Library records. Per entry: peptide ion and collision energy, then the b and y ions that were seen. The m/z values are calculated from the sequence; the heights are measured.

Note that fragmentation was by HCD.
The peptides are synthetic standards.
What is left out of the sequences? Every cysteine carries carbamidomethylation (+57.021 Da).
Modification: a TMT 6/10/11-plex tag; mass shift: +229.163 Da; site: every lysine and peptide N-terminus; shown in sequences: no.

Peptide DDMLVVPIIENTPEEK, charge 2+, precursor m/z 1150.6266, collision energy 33
345.197 140 b1
376.276 320 y1
460.224 609 b2
505.318 190 y2
591.265 490 b3
634.361 20 y3
704.349 839 b4
731.414 699 y4
803.417 999 b5
832.461 130 y5
902.485 589 b6
946.504 120 y6
999.538 20 b7
1075.547 90 y7
1112.622 30 b8
1188.631 50 y8
1301.715 20 y9
1354.749 20 b10
1398.768 220 y10
1497.836 40 y11
1596.905 10 y12

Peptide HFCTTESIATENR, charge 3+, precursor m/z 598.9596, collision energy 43
175.119 160 y1
184.118 70 b1++
257.652 70 b2++
289.162 310 y2
337.668 200 b3++
367.229 999 b1
388.192 30 b4++
418.204 50 y3
514.298 500 b2
519.252 190 y4
590.289 519 y5
674.328 150 b3
703.373 140 y6
775.376 60 b4
790.405 270 y7
876.424 40 b5
919.448 110 y8
1005.466 40 b6
1020.496 50 y9
1121.543 30 y10

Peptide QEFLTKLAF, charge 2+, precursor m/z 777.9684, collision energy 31
358.229 270 b1
487.271 320 b2
603.368 529 b6++
634.340 220 b3
659.910 789 b7++
695.429 999 b8++
707.465 120 y4
747.424 240 b4
808.513 230 y5
848.472 140 b5
921.597 140 y6
1068.666 200 y7
1197.708 180 y8
1205.729 20 b6

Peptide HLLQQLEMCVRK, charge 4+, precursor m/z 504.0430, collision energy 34
184.118 40 b1++
240.660 130 b2++
297.202 100 b3++
316.226 30 y3++
361.232 290 b4++
367.229 739 b1
376.276 70 y1
388.886 10 y7+++
396.242 80 y4++
425.261 180 b5++
461.762 380 y5++
480.313 919 b2
481.803 20 b6++
526.283 779 y6++
546.324 10 b7++
582.825 999 y7++
593.397 549 b3
646.854 869 y8++
710.884 509 y9++
721.456 160 b4
741.394 10 b10++
767.426 40 y10++
849.514 30 b5

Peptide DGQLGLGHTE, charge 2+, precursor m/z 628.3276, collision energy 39
148.060 80 y1
249.108 120 y2
345.197 999 b1
386.167 130 y3
402.219 100 b2
443.188 50 y4
504.277 40 b8++
530.277 420 b3
554.801 50 b9++
556.273 10 y5
613.294 20 y6
643.361 200 b4
700.383 659 b5
813.467 250 b6
870.488 420 b7
911.458 10 y9

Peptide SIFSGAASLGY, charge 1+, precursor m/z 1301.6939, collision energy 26
317.202 70 b1
430.286 210 b2
577.355 310 b3
664.387 340 b4
721.408 210 b5
725.346 20 y8
792.445 649 b6
863.482 939 b7
872.415 60 y9
950.514 959 b8
985.499 20 y10
1063.599 999 b9
1120.620 569 b10

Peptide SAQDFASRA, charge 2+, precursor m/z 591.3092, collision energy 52
246.156 70 y2
317.202 300 b1
333.188 110 y3
388.239 330 b2
404.225 40 y4
516.298 220 b3
551.294 230 y5
631.325 999 b4
666.321 30 y6
778.393 80 b5
794.379 40 y7

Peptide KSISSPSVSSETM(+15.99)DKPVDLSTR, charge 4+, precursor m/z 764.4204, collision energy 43
175.119 529 y1
276.167 60 y2
294.218 100 b1++
337.734 280 b2++
363.199 60 y3
394.219 30 y7++
394.276 200 b3++
437.792 330 b4++
476.283 999 y4
481.308 390 b5++
529.834 30 b6++
572.848 569 y8++
573.350 879 b7++
587.428 190 b1
591.310 70 y5
622.884 210 b8++
630.361 50 y9++
666.400 140 b9++
674.460 90 b2
690.378 50 y6
709.916 80 b10++
774.438 50 b11++
787.431 340 y7
898.479 30 b13++
961.608 120 b5
1144.689 70 y8
1145.693 70 b7